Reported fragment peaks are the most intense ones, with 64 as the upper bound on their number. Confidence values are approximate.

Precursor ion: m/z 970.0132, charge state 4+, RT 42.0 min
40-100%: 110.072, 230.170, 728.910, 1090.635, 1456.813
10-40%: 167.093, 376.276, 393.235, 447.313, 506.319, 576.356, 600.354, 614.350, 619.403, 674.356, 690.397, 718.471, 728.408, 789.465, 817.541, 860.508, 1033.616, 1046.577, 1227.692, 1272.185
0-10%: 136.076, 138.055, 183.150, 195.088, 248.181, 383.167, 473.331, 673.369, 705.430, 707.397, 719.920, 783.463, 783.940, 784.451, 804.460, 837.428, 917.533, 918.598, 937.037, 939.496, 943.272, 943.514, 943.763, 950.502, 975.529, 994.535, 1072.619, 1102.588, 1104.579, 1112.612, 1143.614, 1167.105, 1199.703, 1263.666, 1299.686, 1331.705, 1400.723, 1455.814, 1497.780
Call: (tmt)-YLIVVTDGHPLEGYK(tmt)EP(ox)C(cam)GGLEDAVNEAK(tmt)
Match probability: 70%
Observed mass: 3876.024 Da
Ions assigned: [(376.276, "y1"), (447.313, "y2"), (576.356, "y3"), (690.397, "y4"), (789.465, "y5"), (860.508, "y6"), (975.529, "y7"), (1104.579, "y8"), (1331.705, "y11"), (393.235, "b1"), (506.319, "b2"), (619.403, "b3"), (718.471, "b4"), (817.541, "b5"), (918.598, "b6"), (1033.616, "b7"), (1090.635, "b8"), (1227.692, "b9"), (614.350, "b9^2"), (783.940, "b12^2"), (1072.619, "b15^2"), (673.369, "y4-NH3"), (1199.703, "a9"), (167.093, "internal GH-CO"), (195.088, "internal GH"), (600.354, "internal K(tmt)EP(ox)"), (707.397, "internal EGYK(tmt)"), (917.533, "internal PLEGYK(tmt)"), (110.072, "immonium H"), (136.076, "immonium Y"), (230.170, "tag ion")]

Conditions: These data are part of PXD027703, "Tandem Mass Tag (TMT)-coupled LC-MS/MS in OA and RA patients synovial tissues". Sample organism: Homo sapiens. Sample details: run type: fraction series; material: synovial tissue; mixed groups: rheumatoid arthritis pools and osteoarthritis pools; extract: high pH reversed-phase peptide fraction. Digestion was done with trypsin. Instrument and fragmentation method: Q Exactive, HCD.